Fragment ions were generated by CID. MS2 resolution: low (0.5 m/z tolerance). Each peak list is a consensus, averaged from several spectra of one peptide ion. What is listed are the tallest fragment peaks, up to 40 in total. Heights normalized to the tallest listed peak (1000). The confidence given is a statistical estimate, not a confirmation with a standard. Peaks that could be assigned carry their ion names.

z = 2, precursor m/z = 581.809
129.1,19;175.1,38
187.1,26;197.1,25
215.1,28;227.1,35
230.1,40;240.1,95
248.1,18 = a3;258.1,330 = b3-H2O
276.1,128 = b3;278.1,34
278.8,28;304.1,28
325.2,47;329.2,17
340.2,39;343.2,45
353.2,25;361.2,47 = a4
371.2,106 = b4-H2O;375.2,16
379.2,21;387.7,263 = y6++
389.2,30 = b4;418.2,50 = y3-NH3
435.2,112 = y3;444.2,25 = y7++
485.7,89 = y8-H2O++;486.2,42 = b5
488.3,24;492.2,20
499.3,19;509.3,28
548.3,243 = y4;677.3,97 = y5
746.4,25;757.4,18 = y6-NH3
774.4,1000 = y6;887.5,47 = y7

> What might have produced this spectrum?
SSTLPELPYR
Certainty: firm, 99%

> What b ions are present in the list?
b3, b4 and b5.